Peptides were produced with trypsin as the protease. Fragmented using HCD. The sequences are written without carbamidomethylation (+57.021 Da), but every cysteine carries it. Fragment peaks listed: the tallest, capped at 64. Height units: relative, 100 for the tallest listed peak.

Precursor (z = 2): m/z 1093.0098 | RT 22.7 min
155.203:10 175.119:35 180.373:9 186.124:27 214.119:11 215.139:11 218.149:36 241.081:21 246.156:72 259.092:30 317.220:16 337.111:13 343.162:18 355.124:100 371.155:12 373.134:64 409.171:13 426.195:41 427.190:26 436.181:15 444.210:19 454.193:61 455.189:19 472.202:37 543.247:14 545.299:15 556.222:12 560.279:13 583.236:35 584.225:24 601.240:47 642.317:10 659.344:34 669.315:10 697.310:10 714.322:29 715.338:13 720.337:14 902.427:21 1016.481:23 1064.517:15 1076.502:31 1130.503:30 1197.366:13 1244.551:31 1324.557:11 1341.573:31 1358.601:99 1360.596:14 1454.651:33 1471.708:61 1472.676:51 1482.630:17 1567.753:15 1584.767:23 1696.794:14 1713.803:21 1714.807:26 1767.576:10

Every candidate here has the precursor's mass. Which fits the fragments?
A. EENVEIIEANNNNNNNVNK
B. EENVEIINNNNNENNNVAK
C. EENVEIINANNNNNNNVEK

Answer: B

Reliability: 0.99
Labelled peaks:
186.12: internal NV-28
214.12: internal NV
218.15: y2
241.08: b2-18
259.09: b2
317.22: y3
343.16: internal ENV
355.12: b3-18
373.13: b3
444.21: a4
454.19: b4-18
472.20: b4
545.30: y5
583.24: b5-18
584.23: b5-17
601.24: b5
642.32: y6-17
659.34: y6
697.31: b6-17
714.32: b6
902.43: y8
1016.48: y9
1130.50: y10
1244.55: y11
1341.57: y12-17
1358.60: y12
1454.65: y13-17
1471.71: y13
1567.75: y14-17
1584.77: y14
1696.79: y15-17
1713.80: y15
1714.81: y15+i